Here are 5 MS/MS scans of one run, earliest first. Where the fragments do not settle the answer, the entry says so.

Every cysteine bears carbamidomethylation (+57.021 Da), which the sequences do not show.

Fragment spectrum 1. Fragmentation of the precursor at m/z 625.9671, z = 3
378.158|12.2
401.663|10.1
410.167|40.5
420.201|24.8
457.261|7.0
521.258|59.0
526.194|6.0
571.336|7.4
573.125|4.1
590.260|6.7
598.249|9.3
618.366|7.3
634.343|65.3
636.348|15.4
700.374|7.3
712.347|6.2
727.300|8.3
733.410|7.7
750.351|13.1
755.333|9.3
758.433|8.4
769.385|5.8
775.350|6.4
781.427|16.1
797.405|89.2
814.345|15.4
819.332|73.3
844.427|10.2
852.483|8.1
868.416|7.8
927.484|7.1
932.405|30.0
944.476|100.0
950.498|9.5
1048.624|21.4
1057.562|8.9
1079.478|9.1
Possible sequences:
  M(+15.99)KEGQNDIFYITGESK | 0.90
Modifications: oxidation on M1
Calculated mass: 1874.8720 Da
Order not fixed by the main ion series: M1-Q5, N6-D7, G13-K16
Explained peaks: 401.663 = b7-17^2, 410.167 = b7^2, 420.201 = y4, 521.258 = y5, 590.260 = b5, 634.343 = y6, 755.333 = b7-64, 797.405 = y7, 819.332 = b7, 868.416 = b8-64, 932.405 = b8, 944.476 = y8, 1057.562 = y9, 1079.478 = b9

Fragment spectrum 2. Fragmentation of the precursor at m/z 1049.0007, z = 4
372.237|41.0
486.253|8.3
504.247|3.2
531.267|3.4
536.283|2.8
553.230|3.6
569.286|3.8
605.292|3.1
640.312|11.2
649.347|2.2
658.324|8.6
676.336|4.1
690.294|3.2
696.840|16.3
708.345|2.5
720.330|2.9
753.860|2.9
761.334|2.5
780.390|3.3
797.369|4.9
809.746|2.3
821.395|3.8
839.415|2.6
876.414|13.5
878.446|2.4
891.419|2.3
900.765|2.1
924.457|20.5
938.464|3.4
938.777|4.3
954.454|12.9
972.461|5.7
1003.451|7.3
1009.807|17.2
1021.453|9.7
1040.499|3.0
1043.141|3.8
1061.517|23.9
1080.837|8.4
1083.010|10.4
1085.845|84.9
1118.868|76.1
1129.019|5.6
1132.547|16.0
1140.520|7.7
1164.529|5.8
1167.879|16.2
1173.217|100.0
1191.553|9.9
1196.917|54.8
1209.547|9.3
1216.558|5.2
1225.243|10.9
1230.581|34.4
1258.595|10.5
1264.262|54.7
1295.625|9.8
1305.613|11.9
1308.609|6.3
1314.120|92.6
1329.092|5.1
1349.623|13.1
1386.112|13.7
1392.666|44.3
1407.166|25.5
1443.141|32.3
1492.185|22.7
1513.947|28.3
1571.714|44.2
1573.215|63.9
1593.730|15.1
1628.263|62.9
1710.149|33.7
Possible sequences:
  SALMTTAYVLDNTNAPLHDAADNSLSNPYAHGSGHVDPQK | 0.99
Modifications: none
Calculated mass: 4191.9556 Da
Order not fixed by the main ion series: S1-M4, N12-N14, P16-H18, A20-D22, N23-L25, G32-S33, G34-K40
Explained peaks: 504.247 = b5, 531.267 = y10^2, 569.286 = y5-17, 605.292 = b6, 658.324 = b7-18, 676.336 = b7, 696.840 = y13^2, 753.860 = y14^2, 780.390 = y7, 797.369 = y15^2, 821.395 = b8-18, 876.414 = y25^3, 924.457 = y9, 938.464 = b9, 954.454 = y18^2, 1003.451 = y19-17^2, 1009.807 = y29^3, 1061.517 = y10, 1083.010 = y21^2, 1085.845 = y31^3, 1118.868 = y32^3, 1132.547 = y11, 1140.520 = y22^2, 1173.217 = y33^3, 1191.553 = b23-18^2, 1230.581 = y35^3, 1264.262 = y36^3, 1295.625 = y12, 1305.613 = y25-17^2, 1314.120 = y25^2, 1349.623 = y26^2, 1392.666 = y13, 1571.714 = y30^2, 1593.730 = y15, 1628.263 = y31^2

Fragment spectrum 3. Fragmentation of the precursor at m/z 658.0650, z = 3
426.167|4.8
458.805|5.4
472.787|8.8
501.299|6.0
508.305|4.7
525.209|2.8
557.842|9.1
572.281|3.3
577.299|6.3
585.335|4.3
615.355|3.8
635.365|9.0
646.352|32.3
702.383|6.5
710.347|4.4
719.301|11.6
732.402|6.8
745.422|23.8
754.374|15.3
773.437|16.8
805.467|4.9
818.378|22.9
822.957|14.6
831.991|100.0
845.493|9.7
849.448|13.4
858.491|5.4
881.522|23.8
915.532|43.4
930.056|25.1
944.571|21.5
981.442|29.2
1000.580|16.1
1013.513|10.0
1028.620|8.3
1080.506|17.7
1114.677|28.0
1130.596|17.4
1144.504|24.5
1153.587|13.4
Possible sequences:
  LPVPRPGQVLGLVGTNGIGK | 0.90
Modifications: none
Calculated mass: 1971.1629 Da
Order not fixed by the main ion series: P4-Q8, G14-K20
Explained peaks: 472.787 = b9^2, 557.842 = b11^2, 635.365 = int PRPGQV, 646.352 = y7, 745.422 = y8, 831.991 = y17^2, 845.493 = b8, 858.491 = y9, 881.522 = y18^2, 915.532 = y10, 930.056 = y19^2, 944.571 = b9, 1028.620 = y11, 1114.677 = b11

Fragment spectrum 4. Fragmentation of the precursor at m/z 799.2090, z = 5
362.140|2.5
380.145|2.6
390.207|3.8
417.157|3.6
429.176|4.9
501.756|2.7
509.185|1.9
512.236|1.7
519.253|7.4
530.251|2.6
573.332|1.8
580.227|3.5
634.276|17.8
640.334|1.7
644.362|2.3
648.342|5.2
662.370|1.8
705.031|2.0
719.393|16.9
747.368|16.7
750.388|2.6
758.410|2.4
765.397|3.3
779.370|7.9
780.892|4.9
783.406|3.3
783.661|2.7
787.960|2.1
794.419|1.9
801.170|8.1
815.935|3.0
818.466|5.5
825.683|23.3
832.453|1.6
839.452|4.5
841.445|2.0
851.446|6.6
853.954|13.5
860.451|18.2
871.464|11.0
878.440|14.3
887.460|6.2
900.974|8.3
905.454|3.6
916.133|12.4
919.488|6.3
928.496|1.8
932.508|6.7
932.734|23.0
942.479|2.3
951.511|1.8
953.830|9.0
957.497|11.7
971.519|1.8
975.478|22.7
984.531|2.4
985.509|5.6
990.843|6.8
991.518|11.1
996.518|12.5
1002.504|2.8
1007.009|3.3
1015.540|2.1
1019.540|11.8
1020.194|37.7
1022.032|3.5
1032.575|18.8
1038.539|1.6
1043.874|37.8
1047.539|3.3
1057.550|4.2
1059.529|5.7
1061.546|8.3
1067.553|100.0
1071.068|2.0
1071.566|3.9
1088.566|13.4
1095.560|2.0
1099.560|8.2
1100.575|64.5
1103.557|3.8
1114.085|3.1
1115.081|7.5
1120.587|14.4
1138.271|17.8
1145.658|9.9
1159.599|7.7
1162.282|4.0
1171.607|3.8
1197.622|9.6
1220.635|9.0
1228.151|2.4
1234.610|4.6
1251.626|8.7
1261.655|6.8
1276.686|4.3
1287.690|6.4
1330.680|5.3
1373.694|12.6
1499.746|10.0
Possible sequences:
  YTDEALVAAAQLSHQYISDRFLPDKAIDLIDEAGSR | 0.99
Modifications: none
Calculated mass: 3990.9963 Da
Order not fixed by the main ion series: Y1-D3, S13-H14, Y16-L22, P23-D24, A33-R36
Explained peaks: 362.140 = b3-18, 380.145 = b3, 390.207 = y4, 509.185 = b4, 519.253 = y5, 580.227 = b5, 634.276 = y6, 640.334 = int PDKAID, 747.368 = y7, 750.388 = y14^2, 841.445 = y22^3, 860.451 = y8, 871.464 = y16-18^2, 916.133 = y24^3, 953.830 = y25^3, 975.478 = y9, 996.518 = y26^3, 1020.194 = y27^3, 1043.874 = y28^3, 1067.553 = y29^3, 1088.566 = y10, 1100.575 = y30^3, 1138.271 = y31^3, 1159.599 = y11, 1197.622 = y21^2, 1261.655 = y22^2, 1287.690 = y12, 1373.694 = y24^2

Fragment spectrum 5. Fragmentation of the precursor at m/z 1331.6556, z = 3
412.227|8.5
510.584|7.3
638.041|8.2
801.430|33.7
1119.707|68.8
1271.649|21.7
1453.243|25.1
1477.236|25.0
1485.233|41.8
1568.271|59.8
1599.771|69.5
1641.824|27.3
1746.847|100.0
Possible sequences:
  SGLATAFFNDGNTSLARPLAELM(+15.99)QEANQEVPEWLTR | 0.60
Explained peaks: 412.227 = b5-18, 801.430 = y6, 1271.649 = y10, 1453.243 = y26-64^2, 1485.233 = y26^2, 1599.771 = y13, 1746.847 = y30^2

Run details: Sample from Arabidopsis thaliana. Sample details: material: rosette leaf, StrepTactin affinity eluate. Digestion of the proteins employed trypsin. Tandem mass spectra were obtained on Q Exactive.